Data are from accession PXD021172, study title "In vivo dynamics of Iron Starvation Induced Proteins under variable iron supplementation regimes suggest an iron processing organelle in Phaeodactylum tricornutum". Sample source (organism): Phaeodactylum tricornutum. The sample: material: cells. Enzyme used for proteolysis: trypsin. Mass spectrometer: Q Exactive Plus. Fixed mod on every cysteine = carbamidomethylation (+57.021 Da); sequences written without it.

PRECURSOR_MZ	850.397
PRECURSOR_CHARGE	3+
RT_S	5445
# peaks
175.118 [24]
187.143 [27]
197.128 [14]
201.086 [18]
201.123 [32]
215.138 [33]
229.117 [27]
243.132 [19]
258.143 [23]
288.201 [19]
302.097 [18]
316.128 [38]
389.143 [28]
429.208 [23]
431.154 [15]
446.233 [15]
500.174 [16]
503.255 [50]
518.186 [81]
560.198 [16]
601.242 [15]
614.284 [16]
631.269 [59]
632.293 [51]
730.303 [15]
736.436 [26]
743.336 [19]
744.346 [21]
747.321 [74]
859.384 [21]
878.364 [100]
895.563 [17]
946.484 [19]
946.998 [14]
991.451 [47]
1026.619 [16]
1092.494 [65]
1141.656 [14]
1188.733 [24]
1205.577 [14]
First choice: SDWEIIDIEGDALTLMDEGGNQK
Chance of being right: 0.99
Monoisotopic mass: 2548.1639 Da
Intensity explained: 80%
Bonds covered: 13 of 22
Measured neutral mass: 2548.169 Da
Fragment assignments: 446.233 = y4; 503.255 = y5; 632.293 = y6; 747.321 = y7; 878.364 = y8; 991.451 = y9; 1092.494 = y10; 1205.577 = y11; 389.143 = b3; 518.186 = b4; 631.269 = b5; 744.346 = b6; 859.384 = b7; 258.143 = y2-NH3; 429.208 = y4-NH3; 614.284 = y6-H2O; 730.303 = y7-NH3; 500.174 = b4-H2O; 187.143 = int(LT-CO); 197.128 = int(LT-H2O); 201.123 = int(ID-CO); 215.138 = int(LT); 229.117 = int(ID); 243.132 = int(EI); 302.097 = int(EGD); 316.128 = int(WE); 431.154 = int(DWE)